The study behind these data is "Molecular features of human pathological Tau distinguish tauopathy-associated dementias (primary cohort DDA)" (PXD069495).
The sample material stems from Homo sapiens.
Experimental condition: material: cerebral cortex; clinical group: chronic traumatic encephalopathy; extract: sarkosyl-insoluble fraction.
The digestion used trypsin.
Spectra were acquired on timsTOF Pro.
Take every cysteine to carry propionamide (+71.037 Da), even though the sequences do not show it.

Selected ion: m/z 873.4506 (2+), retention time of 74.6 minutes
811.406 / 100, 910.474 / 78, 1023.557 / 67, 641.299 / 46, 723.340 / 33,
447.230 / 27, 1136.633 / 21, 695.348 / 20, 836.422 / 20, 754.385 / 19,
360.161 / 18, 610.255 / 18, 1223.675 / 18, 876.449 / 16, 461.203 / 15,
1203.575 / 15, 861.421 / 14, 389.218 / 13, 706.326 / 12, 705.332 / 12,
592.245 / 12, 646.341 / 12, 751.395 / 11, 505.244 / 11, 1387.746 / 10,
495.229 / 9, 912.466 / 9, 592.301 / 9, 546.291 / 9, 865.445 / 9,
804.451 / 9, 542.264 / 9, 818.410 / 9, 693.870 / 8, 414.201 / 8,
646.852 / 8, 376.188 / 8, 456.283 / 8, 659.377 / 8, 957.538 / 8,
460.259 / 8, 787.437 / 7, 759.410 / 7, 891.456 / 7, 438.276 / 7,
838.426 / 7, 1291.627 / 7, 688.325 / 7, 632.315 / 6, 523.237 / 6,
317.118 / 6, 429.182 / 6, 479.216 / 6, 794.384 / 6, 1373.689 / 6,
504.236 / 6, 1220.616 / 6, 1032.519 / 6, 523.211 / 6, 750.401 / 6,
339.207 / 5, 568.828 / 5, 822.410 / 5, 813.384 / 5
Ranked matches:
  IMDYSLLVGIHDVDR (firm)
Chemical formula: C77H124N20O24S | Theoretical neutral mass: 1744.8818 Da | Bond coverage: 11 of 14 | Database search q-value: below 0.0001 | Protein's organism: Homo sapiens | Observed mass: 1744.887 Da | Order taken from the database: I1-M2, V13-R15
What each peak is: 360.161 b3, 389.218 y3, 447.230 y8-NH3²⁺, 479.216 DYSL internal, 504.236 y4, 568.828 y10²⁺, 592.245 b5-H2O, 610.255 b5, 641.299 y5, 693.870 y12²⁺, 695.348 a6, 705.332 b6-H2O, 723.340 b6, 751.395 y13²⁺, 754.385 y6, 794.384 y7-NH3, 811.406 y7, 818.410 b7-H2O, 836.422 b7, 910.474 y8, 1023.557 y9, 1136.633 y10, 1223.675 y11